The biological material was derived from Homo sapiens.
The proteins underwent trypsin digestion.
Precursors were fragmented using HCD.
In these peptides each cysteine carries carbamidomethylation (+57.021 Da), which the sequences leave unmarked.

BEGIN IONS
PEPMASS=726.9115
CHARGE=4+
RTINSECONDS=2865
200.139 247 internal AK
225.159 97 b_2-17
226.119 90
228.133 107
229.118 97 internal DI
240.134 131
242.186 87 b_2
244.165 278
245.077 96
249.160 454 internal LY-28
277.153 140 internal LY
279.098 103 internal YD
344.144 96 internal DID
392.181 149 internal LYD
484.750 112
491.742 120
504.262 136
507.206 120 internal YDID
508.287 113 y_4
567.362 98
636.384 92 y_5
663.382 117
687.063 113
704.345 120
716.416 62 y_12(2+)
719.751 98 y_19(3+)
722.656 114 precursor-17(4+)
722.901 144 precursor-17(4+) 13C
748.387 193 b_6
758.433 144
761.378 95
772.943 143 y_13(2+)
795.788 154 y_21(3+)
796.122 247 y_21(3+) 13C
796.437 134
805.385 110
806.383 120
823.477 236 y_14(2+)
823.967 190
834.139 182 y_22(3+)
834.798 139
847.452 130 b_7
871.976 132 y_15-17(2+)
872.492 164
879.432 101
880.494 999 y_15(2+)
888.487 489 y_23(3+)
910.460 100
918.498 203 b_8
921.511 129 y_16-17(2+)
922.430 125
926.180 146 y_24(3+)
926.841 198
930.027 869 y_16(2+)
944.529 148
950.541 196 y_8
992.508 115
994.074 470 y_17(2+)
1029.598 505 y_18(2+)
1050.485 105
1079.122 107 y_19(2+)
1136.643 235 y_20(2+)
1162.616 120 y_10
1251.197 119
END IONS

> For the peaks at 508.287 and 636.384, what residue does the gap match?
The difference is 128.097, which corresponds to lysine (K), residue mass 128.095.

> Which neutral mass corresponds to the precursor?
2903.617 Da, the result of (m/z minus 1.00728) times 4.

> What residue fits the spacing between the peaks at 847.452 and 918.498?
The gap is 71.046, which matches alanine (A), residue mass 71.037.

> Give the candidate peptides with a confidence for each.
1. KLYDIDVAKVNTLIRPDGEKKAYVR, probability 99%

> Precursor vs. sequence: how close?
The calculated m/z is 726.9131, so the error is -2.2 ppm.

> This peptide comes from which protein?
Large ribosomal subunit protein uL23 (RPL23A, P62750), residues 115 to 139.

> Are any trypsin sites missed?
4 missed: after K1, K9, K20 and K21.